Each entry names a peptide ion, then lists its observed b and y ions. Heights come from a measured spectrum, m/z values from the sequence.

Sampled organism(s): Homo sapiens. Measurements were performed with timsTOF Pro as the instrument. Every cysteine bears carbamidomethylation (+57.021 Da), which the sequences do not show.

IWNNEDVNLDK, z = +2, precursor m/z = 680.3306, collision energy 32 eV
300.171[284] b2, 375.224[593] y3, 414.214[309] b3, 489.267[593] y4, 528.257[762] b4
588.335[999] y5, 657.299[356] b5, 703.362[207] y6, 772.326[402] b6, 832.405[449] y7
946.448[419] y8, 1060.491[800] y9, 1246.570[89] y10

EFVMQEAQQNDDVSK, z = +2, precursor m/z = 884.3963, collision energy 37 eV
333.213[448] y3, 376.187[579] b3, 448.240[448] y4, 563.267[641] y5, 635.286[214] b5
764.328[572] b6, 805.369[289] y7, 835.365[200] b7, 933.427[999] y8, 963.424[62] b8
1004.464[358] y9

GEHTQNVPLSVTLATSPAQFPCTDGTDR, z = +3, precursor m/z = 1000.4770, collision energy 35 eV
448.215[931] y4, 461.190[652] y8^2, 532.262[552] b10^2, 664.290[447] y6, 682.799[627] y12^2
724.381[447] b14^2, 726.315[645] y13^2, 774.904[763] b15^2, 818.420[999] b16^2, 824.320[372] y7
919.423[502] y17^2, 921.373[596] y8, 966.495[434] b19^2, 1068.442[310] y9, 1364.590[559] y12

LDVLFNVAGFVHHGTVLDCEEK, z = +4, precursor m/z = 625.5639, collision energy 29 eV
702.382[806] b6, 801.451[378] b7, 814.380[999] y14^2, 849.899[500] y15^2, 1050.477[321] y9

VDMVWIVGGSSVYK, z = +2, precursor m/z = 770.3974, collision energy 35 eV
346.143[454] b3, 445.212[644] b4, 496.277[281] y4, 631.291[438] b5, 640.330[850] y6
697.352[793] y7, 744.375[842] b6, 796.420[999] y8, 843.443[627] b7, 909.504[438] y9
957.486[380] b9, 1095.583[116] y10, 1440.719[248] y13

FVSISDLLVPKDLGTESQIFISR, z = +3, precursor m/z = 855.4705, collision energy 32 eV
262.151[532] y2, 447.260[460] b4, 522.303[513] y4, 534.292[999] b5, 569.299[743] y10^2
793.445[394] b15^2, 795.928[506] y14^2, 850.478[565] y7, 857.967[138] b16^2, 901.483[381] b17^2
902.004[539] y16^2, 958.546[223] y17^2, 974.556[210] b9, 1016.060[545] y18^2, 1159.634[427] y21^2

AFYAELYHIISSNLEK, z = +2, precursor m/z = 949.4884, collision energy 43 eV
276.155[455] y2, 382.176[639] b3, 389.239[335] y3, 453.213[490] b4, 503.282[515] y4
582.256[764] b5, 590.314[559] y5, 677.346[999] y6, 695.340[549] b6, 790.430[50] y7
858.403[195] b7, 903.515[315] y8, 995.462[200] b8, 1040.573[694] y9, 1108.546[629] b9
1203.637[485] y10, 1221.630[105] b10, 1316.721[95] y11, 1445.763[195] y12

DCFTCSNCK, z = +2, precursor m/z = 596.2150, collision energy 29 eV
276.065[999] b2, 307.143[344] y2, 421.186[668] y3, 423.133[851] b3, 508.218[533] y4
524.181[526] b4, 668.249[283] y5, 769.297[567] y6, 916.365[716] y7

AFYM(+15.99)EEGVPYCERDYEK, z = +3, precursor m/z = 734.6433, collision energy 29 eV
219.113[404] b2, 439.219[389] y3, 529.212[420] b4, 630.272[198] y9^2, 658.254[389] b5
708.317[936] y11^2, 787.297[928] b6, 837.359[682] y13^2, 910.877[999] y14^2, 999.420[365] y7

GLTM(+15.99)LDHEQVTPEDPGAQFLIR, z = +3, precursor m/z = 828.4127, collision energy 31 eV
451.266[306] y8^2, 508.780[226] y9^2, 521.237[640] b9^2, 548.355[146] y4, 570.771[385] b10^2
621.295[999] b11^2, 621.828[574] y11^2, 647.307[516] b6, 669.822[125] b12^2, 672.351[149] y12^2
676.414[167] y5, 721.886[266] y13^2, 734.343[321] b13^2, 784.366[144] b7, 791.856[292] b14^2
804.473[268] y7, 901.525[436] y8, 913.408[202] b8, 976.479[128] y17^2, 1016.552[250] y9
1033.021[146] y18^2, 1041.467[213] b9, 1140.535[101] b10, 1145.595[151] y10, 1155.060[213] b21^2
1241.583[154] b11, 1242.648[523] y11, 1467.678[74] b13, 1582.705[157] b14

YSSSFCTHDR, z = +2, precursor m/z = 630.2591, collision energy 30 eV
251.103[335] b2, 290.146[380] y2, 425.167[297] b4, 427.205[329] y3, 528.253[322] y4
688.283[338] y5, 732.266[271] b6, 835.352[498] y6, 922.384[140] y7, 1009.416[999] y8
1085.399[265] b9, 1096.448[188] y9

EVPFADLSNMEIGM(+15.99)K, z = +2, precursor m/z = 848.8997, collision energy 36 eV
351.170[999] y3, 464.254[735] y4, 544.277[710] b5, 659.304[421] b6, 772.388[512] b7
838.380[710] y7, 859.420[487] b8, 925.412[726] y8, 1153.523[165] y10, 1224.560[446] y11
1371.628[462] y12, 1468.681[429] y13